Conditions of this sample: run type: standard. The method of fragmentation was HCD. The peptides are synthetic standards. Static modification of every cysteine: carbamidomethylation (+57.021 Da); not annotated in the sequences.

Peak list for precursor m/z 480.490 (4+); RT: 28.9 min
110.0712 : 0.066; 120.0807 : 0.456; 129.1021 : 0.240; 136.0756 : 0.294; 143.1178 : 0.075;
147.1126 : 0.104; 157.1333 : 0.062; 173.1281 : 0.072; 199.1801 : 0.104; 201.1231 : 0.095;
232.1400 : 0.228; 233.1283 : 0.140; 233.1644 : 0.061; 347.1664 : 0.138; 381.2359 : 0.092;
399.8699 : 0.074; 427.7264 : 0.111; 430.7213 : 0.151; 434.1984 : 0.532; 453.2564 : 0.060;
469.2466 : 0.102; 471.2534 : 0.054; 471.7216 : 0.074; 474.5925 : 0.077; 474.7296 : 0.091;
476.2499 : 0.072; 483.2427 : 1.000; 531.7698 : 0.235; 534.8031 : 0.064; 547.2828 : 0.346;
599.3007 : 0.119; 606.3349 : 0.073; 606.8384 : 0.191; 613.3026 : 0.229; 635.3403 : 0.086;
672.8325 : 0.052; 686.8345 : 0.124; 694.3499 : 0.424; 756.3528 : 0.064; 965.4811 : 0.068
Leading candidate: ADKGHIASGQPYFISDGR
Confidence: 90%
Not ruled out: none in contention
PTMs: none | Theoretical neutral mass: 1917.9333 Da | Backbone bonds with an ion: 7 of 17 | Precursor neutral mass: 1917.931 Da | Residues the ladder does not order: A1-Q10, G17-R18
Annotated peaks: 483.2427 -> b10²⁺, 434.1984 -> y4, 120.0807 -> imm(F), 694.3499 -> y6, 547.2828 -> y5, 136.0756 -> imm(Y), 531.7698 -> b11²⁺, 613.3026 -> b12²⁺, 232.1400 -> y2, 347.1664 -> y3, 686.8345 -> b13²⁺, 201.1231 -> internal IS, 474.7296 -> b10-NH3²⁺, 173.1281 -> internal IS-CO, 965.4811 -> b10, 110.0712 -> imm(H)